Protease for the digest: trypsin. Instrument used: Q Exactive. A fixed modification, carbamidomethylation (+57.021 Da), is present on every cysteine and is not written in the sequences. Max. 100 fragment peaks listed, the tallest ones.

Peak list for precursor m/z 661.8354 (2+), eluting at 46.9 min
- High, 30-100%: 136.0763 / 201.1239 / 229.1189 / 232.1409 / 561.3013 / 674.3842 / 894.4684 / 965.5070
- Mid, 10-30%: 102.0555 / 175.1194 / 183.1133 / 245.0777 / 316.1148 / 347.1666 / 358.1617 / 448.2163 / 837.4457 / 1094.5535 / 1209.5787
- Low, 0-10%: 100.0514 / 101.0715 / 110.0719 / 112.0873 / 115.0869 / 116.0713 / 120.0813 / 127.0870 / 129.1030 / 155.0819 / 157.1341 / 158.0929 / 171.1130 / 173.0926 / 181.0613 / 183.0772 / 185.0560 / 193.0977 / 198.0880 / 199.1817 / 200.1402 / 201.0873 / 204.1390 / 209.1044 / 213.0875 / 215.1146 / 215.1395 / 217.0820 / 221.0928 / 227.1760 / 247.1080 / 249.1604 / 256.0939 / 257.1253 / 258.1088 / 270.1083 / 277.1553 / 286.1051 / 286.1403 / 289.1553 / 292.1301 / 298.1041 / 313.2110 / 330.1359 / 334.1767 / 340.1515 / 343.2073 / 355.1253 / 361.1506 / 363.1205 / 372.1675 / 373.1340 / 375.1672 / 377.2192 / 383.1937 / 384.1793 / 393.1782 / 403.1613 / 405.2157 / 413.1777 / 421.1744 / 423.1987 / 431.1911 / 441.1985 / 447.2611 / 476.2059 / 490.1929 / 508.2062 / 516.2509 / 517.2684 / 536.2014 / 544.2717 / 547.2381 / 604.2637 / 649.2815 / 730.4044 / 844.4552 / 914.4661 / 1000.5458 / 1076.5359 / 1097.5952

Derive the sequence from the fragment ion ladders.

Given a precursor m/z of 661.8354 and a charge of 2+, the neutral mass equals 1321.656 Da.

The y-ion series, read from the C-terminus, with a start of 19.018 (water plus a proton):
y1 175.1194: +156.1016 = R
y2 232.1409: +57.0215 = G
y3 347.1666: +115.0257 = a mass that would fit D
y4 448.2163: +101.0497 = T
y5 561.3013: +113.0850 = L/I
y6 674.3842: +113.0829 = L/I
y7 837.4457: +163.0615 = Y
y8 894.4684: +57.0227 = G
y9 965.5070: +71.0386 = A
y10 1094.5535: +129.0465 = E
y11 1209.5787: +115.0252 = D
Interval from the last y ion to the full peptide (MH+): 113.08 = L/I

b ions in order from the N-terminus, measured from a proton (1.007):
b2 229.1189: +228.1116 = a gap consistent with D + L/I, or E + V, or M + P
b3 358.1617: +129.0428 = E
b? 649.2815: +291.1198 = a gap consistent with Q + Y

These singly charged ions give only part of the sequence: LDEAGYLLT<115.0257>GR. Mass does not tell L from I, so L stands for either.

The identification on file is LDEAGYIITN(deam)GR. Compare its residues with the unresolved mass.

The gap of 115.0257 is N(deam), calculated 115.027.
Whole peptide: calculated 1321.651 Da, measured 1321.656.

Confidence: 0.99
Peak labels: y2 (232.1409) | y8 (894.4684) | b2 (229.1189) | y6 (674.3842) | y5 (561.3013) | y9 (965.5070) | imm. Y (136.0763) | a2 (201.1239) | y7 (837.4457) | int(DE) (245.0777) | y4 (448.2163) | y1 (175.1194) | y11 (1209.5787) | y10 (1094.5535) | b3 (358.1617) | int(DEA) (316.1148) | y3 (347.1666) | imm. E (102.0555) | y1-NH3 (158.0929) | y2-NH3 (215.1146) | int(GYI) (334.1767) | int(DEAG) (373.1340) | int(AGY) (292.1301) | int(EA) (201.0873) | int(TN(deam)) (217.0820) | int(GY-CO) (193.0977) | y4-NH3 (431.1911) | int(EA-CO) (173.0926) | int(GY) (221.0928) | int(EA-H2O) (183.0772) | imm. R-NH3 (112.0873) | int(AGYI) (405.2157) | y5-NH3 (544.2717) | int(YI-CO) (249.1604) | b3-H2O (340.1515) | int(II-CO) (199.1817) | y10-H2O (1076.5359) | int(DEA-H2O) (298.1041) | int(EAG) (258.1088) | int(YI) (277.1553) | int(EAGY) (421.1744) | int(IT) (215.1395) | int(II) (227.1760) | b6 (649.2815) | int(GYII) (447.2611)